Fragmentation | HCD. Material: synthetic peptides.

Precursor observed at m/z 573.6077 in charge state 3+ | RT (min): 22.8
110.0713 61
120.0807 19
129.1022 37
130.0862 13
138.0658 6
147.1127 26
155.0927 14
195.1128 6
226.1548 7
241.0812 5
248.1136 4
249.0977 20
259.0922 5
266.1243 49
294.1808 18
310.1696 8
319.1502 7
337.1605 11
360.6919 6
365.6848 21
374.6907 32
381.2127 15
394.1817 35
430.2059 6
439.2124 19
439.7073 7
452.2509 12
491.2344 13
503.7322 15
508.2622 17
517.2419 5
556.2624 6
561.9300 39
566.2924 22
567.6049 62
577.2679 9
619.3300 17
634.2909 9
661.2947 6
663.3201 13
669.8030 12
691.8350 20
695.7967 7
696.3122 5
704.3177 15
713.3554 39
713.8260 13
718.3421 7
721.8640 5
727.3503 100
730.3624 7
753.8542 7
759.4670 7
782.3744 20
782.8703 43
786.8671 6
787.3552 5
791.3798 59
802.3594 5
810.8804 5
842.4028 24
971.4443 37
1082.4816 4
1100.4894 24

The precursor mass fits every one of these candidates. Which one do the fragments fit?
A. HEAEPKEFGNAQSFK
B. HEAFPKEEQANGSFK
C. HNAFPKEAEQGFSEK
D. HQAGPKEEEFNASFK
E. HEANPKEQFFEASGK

Option D.

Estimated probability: 99%
Marked peaks:
ion	m/z
imm H	110.07
imm F	120.08
y1-18	129.10
y1-17	130.09
y1	147.11
internal PK	226.15
internal EE-18	241.08
b2-18	248.11
b2-17	249.10
internal EE	259.09
b2	266.12
y2	294.18
b6^2	310.17
b3-18	319.15
b3	337.16
b7-18^2	365.68
b7^2	374.69
y3	381.21
b4	394.18
b8-18^2	430.21
b8^2	439.21
y4	452.25
b5	491.23
b9^2	503.73
y5	566.29
precursor-18^3	567.60
b10^2	577.27
b6	619.33
b11^2	634.29
b12-17^2	661.29
y11^2	663.32
b12^2	669.80
y12^2	691.84
b13-18^2	704.32
y6	713.36
y13-18^2	718.34
y13^2	727.35
b7-18	730.36
y14-18^2	782.37
y14-17^2	782.87
y14^2	791.38
y7	842.40
y8	971.44
y9-18	1082.48
y9	1100.49